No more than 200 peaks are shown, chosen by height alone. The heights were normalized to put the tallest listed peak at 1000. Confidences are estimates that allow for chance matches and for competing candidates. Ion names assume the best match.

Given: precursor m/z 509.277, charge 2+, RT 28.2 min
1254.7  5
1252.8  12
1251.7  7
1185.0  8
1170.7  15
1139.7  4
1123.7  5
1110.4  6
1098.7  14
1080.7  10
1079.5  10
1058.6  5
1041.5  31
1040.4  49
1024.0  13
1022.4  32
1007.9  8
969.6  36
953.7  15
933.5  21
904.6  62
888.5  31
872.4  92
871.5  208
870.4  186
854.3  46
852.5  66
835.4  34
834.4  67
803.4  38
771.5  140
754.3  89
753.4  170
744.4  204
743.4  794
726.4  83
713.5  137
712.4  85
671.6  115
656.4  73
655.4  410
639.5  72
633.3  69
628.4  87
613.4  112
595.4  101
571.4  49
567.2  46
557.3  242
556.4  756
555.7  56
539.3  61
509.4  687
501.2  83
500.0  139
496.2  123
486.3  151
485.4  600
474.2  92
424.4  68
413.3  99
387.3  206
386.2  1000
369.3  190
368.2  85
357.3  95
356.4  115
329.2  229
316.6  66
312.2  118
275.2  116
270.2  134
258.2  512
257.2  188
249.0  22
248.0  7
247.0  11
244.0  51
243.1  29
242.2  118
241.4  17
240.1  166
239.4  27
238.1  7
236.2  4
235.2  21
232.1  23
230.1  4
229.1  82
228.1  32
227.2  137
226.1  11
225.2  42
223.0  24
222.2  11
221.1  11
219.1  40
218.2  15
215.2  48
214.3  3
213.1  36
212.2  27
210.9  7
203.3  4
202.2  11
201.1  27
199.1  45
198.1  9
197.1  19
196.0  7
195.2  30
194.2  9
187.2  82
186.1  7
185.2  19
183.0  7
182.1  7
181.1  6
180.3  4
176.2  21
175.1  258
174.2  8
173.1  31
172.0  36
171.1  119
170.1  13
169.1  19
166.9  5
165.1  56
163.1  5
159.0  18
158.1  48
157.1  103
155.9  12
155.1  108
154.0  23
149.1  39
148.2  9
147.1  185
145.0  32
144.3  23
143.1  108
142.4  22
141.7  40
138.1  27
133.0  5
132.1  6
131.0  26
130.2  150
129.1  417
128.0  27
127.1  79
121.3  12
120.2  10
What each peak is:
147.1,y1
275.2,y2
270.2,b2
424.4,b4
571.4,b5
628.4,b6
743.4,b7
871.5,b8
257.2,y2-H2O
258.2,y2-NH3
633.3,y6-H2O
726.4,b7-NH3
129.1,a1
242.2,a2
744.4,b7 isotope
872.4,b8 isotope
Likeliest peptide: RLPGFGDQK
P(correct): 99%
Close rivals: n/a
Modified residues: none
Monoisotopic mass: 1016.5403 Da
Bonds covered: 6 of 8
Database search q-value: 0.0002
Residues whose order the peaks leave open: R1-L2, P3-G4

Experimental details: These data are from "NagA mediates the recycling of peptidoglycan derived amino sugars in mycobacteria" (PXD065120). Sample origin: Mycolicibacterium smegmatis. Sample conditions: material: whole cells; medium: Middlebrook 7H9; time: mid-exponential phase (OD600 0.8); genotype: wild type. Cleaved with trypsin. Instrument used: Orbitrap Fusion. The fragment scans are low resolution (about ±0.5 m/z).